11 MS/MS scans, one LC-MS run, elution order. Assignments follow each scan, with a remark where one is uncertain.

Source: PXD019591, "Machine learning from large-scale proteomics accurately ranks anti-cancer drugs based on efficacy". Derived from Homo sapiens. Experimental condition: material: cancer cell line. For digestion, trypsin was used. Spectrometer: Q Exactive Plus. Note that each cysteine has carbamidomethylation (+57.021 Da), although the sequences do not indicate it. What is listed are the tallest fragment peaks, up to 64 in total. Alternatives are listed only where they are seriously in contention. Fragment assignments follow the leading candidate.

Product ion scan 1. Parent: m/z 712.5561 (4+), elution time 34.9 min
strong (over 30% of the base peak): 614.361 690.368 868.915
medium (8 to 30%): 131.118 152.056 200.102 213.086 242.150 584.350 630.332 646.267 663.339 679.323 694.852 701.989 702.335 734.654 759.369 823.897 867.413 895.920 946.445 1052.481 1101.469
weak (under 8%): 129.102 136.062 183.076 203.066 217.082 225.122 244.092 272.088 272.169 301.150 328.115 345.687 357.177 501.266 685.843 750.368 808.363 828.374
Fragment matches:
272.169  y2 +PR
690.368  y6
345.687  y6++
679.323  y12++
808.363  y14++ +EE
1101.469  y20++
734.654  y20+++
242.150  b2 +LQ
357.177  b3 +D
646.267  b6 +SSD
630.332  y12-H3PO4++
694.852  y13-H3PO4++
759.369  y14-H3PO4++
823.897  y15-H3PO4++
867.413  y16-H3PO4++
895.920  y17-H3PO4++
946.445  y18-H3PO4++
1052.481  y20-H3PO4++
225.122  b2-NH3
203.066  int. DS
213.086  int. DP
217.082  int. DT
244.092  int. QD
328.115  int. DPD
Potential peptides:
- LQDSSDPDTGSEEEGSSRLS(+79.97)PPHSPR: 55%
- LQDSSDPDTGSEEEGSS(+79.97)RLSPPHSPR: 20%
- LQDSSDPDTGSEEEGS(+79.97)SRLSPPHSPR: 15%
The site of the modification is ambiguous.

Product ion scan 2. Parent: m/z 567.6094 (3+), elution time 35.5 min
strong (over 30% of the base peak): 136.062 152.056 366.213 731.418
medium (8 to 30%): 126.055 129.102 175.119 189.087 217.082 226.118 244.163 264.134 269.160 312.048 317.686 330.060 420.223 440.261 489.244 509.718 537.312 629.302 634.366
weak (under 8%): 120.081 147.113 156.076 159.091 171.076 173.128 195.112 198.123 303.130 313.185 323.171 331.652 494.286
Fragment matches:
175.119  y1 +R
440.261  y4 +PPA
537.312  y5 +P
269.160  y5++
634.366  y6 +P
317.686  y6++
731.418  y7 +P
366.213  y7++
323.171  int. PPQ
420.223  int. PPPQ
Potential peptides:
- ASS(+79.97)PPPQPQPPPPPAR: 65%
- AS(+79.97)SPPPQPQPPPPPAR: 25%
The site of the modification is ambiguous.

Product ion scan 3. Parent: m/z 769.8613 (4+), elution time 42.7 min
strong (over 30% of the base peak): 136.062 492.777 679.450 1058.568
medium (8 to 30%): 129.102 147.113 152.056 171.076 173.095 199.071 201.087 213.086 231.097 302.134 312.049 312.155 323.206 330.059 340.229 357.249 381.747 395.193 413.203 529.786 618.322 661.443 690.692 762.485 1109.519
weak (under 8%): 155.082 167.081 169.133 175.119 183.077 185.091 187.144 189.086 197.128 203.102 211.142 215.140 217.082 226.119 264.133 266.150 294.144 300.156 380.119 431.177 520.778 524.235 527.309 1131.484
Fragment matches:
147.113  y1 +K
357.249  y3 +PL
679.450  y6 +PPK
340.229  y6++
1058.568  y9 +PTT(+79.97)
529.786  y9++
1109.519  y20++
217.082  b2 +ES
129.102  y1-H2O
762.485  y7-H3PO4
381.747  y7-H3PO4++
520.778  y9-H2O++
199.071  b2-H2O
312.155  b3-H2O
413.203  b4-H2O
189.086  a2
300.156  int. AEV
302.134  int. TEA
323.206  int. PPK
380.119  int. PTT(+79.97)
431.177  int. TEAE
Potential peptides:
- ESLTEAEVATEKEGEDGDQPTT(+79.97)PPKPLK: 90%

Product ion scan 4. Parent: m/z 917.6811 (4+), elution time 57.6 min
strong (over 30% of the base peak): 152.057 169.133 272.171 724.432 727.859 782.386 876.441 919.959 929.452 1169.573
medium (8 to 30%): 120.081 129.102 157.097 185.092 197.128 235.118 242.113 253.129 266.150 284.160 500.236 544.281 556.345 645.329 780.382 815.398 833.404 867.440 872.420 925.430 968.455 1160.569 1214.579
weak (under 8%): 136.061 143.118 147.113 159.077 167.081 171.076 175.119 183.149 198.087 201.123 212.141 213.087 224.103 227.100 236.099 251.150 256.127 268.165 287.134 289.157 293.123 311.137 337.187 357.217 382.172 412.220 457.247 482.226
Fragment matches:
175.119  y1 +R
272.171  y2 +P
457.247  y4 +GQ
544.281  y5 +S
645.329  y6 +T
782.386  y7 +H
929.452  y8 +F
925.430  y17++
287.134  b4
833.404  b9
727.859  y14-H3PO4++
876.441  y17-H3PO4++
919.959  y18-H3PO4++
1169.573  y23-H3PO4++
198.087  b3-H2O
815.398  b9-H2O
872.420  b10-H2O
1214.579  b14-H2O
157.097  int. PS-CO
159.077  int. SA
167.081  int. PS-H2O
169.133  int. PV-CO
185.092  int. PS
197.128  int. PV
201.123  int. SL
224.103  int. GPS-H2O
242.113  int. GPS
256.127  int. SAP
266.150  int. PVS-H2O
268.165  int. LGP
284.160  int. PVS
412.220  int. PSLGG
500.236  int. PVSTD
120.081  imm. F
Potential peptides:
- AGSAGQTFLGPSSAPVSTDSPSLGGS(+79.97)QTLFHTSGQPR: 60%
- AGSAGQTFLGPSSAPVSTDSPSLGGSQT(+79.97)LFHTSGQPR: 25%
- none of these: 15%
The site of the modification is ambiguous.

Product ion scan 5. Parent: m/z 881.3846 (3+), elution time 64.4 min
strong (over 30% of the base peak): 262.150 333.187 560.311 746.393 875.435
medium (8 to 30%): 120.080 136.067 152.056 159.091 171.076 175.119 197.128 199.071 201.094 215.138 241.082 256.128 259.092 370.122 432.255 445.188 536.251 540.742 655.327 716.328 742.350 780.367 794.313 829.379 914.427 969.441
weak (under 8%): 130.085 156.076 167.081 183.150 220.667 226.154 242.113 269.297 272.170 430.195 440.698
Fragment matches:
175.119  y1 +R
262.150  y2 +S
333.187  y3 +A
432.255  y4 +V
560.311  y5 +Q
746.393  y6 +W
875.435  y7 +E
445.188  b3 +(+42.01)-MDR
655.327  b5 +PL
742.350  b6 +S
829.379  b7 +S
969.441  b9-H3PO4
241.082  int. EE-H2O
259.092  int. EE
159.091  imm. W
Potential peptides:
- (+42.01)-MDRPLSSS(+79.97)AEAEEELEWQVASR: 85%
- (+42.01)-MDRPLSS(+79.97)SAEAEEELEWQVASR: 10%
The site of the modification is ambiguous.

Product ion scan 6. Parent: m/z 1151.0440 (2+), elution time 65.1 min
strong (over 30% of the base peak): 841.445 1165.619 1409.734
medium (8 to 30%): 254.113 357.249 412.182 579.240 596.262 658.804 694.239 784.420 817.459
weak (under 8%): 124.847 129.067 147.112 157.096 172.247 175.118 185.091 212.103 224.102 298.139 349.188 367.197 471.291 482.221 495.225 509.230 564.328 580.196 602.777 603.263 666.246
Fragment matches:
147.112  y1 +K
357.249  y3 +PL
471.291  y4 +N
784.420  y7 +PSE
841.445  y8 +G
1165.619  y11 +PNL
1409.734  y13 +PF
185.091  b2 +SP
580.196  b5 +S(+79.97)LD
694.239  b6 +N
254.113  b3-H3PO4
367.197  b4-H3PO4
482.221  b5-H3PO4
596.262  b6-H3PO4
157.096  a2
666.246  a6
212.103  int. NP
Potential peptides:
- SPS(+79.97)LDNPTPFPNLGPSENPLK: 80%
- S(+79.97)PSLDNPTPFPNLGPSENPLK: 15%
The site of the modification is ambiguous.

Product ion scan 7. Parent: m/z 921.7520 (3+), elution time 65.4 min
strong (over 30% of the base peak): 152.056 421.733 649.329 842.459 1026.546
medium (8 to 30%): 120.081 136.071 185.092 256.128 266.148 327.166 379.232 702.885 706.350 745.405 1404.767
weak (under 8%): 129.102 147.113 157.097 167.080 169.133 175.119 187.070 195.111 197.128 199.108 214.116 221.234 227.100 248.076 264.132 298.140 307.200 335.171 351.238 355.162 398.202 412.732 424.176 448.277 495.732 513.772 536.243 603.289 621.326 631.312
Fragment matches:
147.113  y1 +K
448.277  y4 +STL
745.405  y7 +PEA
842.459  y8 +P
421.733  y8++
1026.546  y10 +PS
513.772  y10++
129.102  y1-H2O
412.732  y8-H2O++
1404.767  y14-H3PO4
702.885  y14-H3PO4++
536.243  b6-H3PO4
649.329  b7-H3PO4
706.350  b8-H3PO4
157.097  int. PS-CO
167.080  int. PS-H2O
169.133  int. PV-CO
185.092  int. PS
195.111  int. PP
197.128  int. PV
199.108  int. PE-CO
227.100  int. PE
266.148  int. PPA
298.140  int. PEA
355.162  int. GPEA
379.232  int. PPAL
Potential peptides:
- SNS(+79.97)PPALGPEACPVS(+79.97)LPSPPEASTLK: 50%
- S(+79.97)NSPPALGPEACPVS(+79.97)LPSPPEASTLK: 35%
The site of the modification is ambiguous.

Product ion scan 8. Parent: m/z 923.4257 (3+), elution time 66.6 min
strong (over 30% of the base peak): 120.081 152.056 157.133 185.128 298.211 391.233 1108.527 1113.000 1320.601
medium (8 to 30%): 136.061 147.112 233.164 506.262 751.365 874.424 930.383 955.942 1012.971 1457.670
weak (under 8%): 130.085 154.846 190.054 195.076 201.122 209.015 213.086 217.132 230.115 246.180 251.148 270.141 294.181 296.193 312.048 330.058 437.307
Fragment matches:
147.112  y1 +K
294.181  y2 +F
391.233  y3 +P
506.262  y4 +D
1108.527  y9
1320.601  y11 +PD
1457.670  y12 +H
185.128  b2 +AL
298.211  b3 +L
130.085  y1-NH3
955.942  y16-H3PO4++
1012.971  y17-H3PO4++
157.133  a2
213.086  int. PD
230.115  int. QT
251.148  int. LH
120.081  imm. F
Potential peptides:
- ALLFSNNT(+79.97)QELHPDPFQTEDPFK: 98%

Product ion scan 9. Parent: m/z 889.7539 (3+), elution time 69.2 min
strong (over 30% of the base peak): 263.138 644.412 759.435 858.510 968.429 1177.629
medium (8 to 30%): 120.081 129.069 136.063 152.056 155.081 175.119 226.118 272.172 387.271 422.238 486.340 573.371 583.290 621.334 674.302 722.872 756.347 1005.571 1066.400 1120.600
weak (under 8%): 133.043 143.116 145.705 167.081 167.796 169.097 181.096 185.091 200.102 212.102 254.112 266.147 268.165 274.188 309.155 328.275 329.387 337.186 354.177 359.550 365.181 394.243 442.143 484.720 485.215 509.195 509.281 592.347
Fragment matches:
175.119  y1 +R
274.188  y2 +V
387.271  y3 +L
486.340  y4 +V
573.371  y5 +S
644.412  y6 +A
759.435  y7 +D
858.510  y8 +V
1005.571  y9 +F
1120.600  y10 +D
1177.629  y11 +G
200.102  b3 +AGA
354.177  b5 +PG
621.334  b8 +PGL
722.872  y14-H3PO4++
155.081  int. PG
169.097  int. AP
212.102  int. GPG
226.118  int. GAP
268.165  int. PGL
309.155  int. PGPG
422.238  int. PGPGL
120.081  imm. F
133.043  imm. C(cam)
Potential peptides:
- AGAPGPGLGLCSSS(+79.97)PTGDFVDASVLVR: 85%
- AGAPGPGLGLCSS(+79.97)SPTGDFVDASVLVR: 5%
The site of the modification is ambiguous.

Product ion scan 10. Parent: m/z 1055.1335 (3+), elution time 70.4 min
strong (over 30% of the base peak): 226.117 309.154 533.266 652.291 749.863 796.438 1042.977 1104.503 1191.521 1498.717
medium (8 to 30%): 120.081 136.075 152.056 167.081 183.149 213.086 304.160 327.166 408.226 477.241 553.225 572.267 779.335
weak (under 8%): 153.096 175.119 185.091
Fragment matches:
175.119  y1 +R
304.160  y2 +E
533.266  y4 +TQ
779.335  y6 +MD
1104.503  y9 +PID
1191.521  y10 +S
1498.717  y13 +PPL
749.863  y13++
1042.977  y19-H3PO4++
553.225  b5-H2O
652.291  b6-H2O
167.081  int. PS-H2O
185.091  int. PS
213.086  int. PD
226.117  int. PQ
309.154  int. PQT-H2O
327.166  int. PQT
120.081  imm. F
Potential peptides:
- DEPQTVPDVPSFGES(+79.97)PPLSPIDMDTQER: 60%
- DEPQTVPDVPS(+79.97)FGESPPLSPIDMDTQER: 25%
- DEPQT(+79.97)VPDVPSFGESPPLSPIDMDTQER: 5%
The site of the modification is ambiguous.

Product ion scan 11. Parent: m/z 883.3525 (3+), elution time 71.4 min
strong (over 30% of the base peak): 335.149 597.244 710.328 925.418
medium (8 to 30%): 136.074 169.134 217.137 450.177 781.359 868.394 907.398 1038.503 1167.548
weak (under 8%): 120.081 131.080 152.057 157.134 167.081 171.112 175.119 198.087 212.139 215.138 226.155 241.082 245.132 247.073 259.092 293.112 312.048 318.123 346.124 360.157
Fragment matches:
175.119  y1 +R
335.149  y2 +C
450.177  y3 +D
597.244  y4 +F
710.328  y5 +L
781.359  y6 +A
868.394  y7 +S
925.418  y8 +G
1038.503  y9 +I
1167.548  y10 +E
245.132  b2 +LM
360.157  b3 +D
318.123  y2-NH3
217.137  a2
171.112  int. IG
241.082  int. EE-H2O
247.073  int. MD
259.092  int. EE
293.112  int. YE
346.124  int. DET
120.081  imm. F
136.074  imm. Y
Potential peptides:
- LMDETTSES(+79.97)DYEEIGSALFDCR: 30%
- LMDETTS(+79.97)ESDYEEIGSALFDCR: 25%
- LMDET(+79.97)TSESDYEEIGSALFDCR: 20%
- LMDETT(+79.97)SESDYEEIGSALFDCR: 15%
The site of the modification is ambiguous.